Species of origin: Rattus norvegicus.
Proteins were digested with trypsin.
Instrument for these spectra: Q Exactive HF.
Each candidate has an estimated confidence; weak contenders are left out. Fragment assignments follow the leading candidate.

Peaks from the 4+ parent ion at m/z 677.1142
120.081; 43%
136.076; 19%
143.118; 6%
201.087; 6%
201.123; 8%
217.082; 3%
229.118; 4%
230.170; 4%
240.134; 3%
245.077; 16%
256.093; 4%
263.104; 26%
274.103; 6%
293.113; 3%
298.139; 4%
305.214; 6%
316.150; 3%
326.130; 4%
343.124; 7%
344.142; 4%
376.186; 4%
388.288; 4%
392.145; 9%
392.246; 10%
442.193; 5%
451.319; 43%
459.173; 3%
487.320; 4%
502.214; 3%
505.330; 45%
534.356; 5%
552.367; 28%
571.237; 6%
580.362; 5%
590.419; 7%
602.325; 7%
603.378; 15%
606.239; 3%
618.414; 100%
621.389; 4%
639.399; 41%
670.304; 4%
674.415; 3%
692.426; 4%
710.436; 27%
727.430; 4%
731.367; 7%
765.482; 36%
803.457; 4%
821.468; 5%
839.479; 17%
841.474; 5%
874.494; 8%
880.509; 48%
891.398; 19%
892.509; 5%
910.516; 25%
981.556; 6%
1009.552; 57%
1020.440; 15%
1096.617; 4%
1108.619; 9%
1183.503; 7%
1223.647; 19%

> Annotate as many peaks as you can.
y1 451.319, y2 552.367, y3 639.399, y4 710.436, y5 839.479, y6 910.516, y8 1096.617, b1 392.246, b2 505.330, b3 618.414, b4 765.482, b5 880.509, b6 1009.552, b7 1108.619, b8 1223.647, y2-H2O 534.356, y3-H2O 621.389, y4-H2O 692.426, y5-H2O 821.468, y6-H2O 892.509, b2-H2O 487.320, a3 590.419, a6 981.556, int(AE) 201.087, int(LS) 201.123, int(DE-CO) 217.082, int(EV) 229.118, int(DE) 245.077, int(SDA-H2O) 256.093, int(FD) 263.104, int(SDA) 274.103, int(DLS-H2O) 298.139, int(DLS) 316.150, int(DEV) 344.142, int(IFD) 376.186, int(FDE) 392.145, int(DEVD) 459.173, immonium F 120.081, intact tag 305.214

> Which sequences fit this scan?
* [TMTpro]-SLIFDEVDLSDASVAEASTK[TMTpro] (0.99)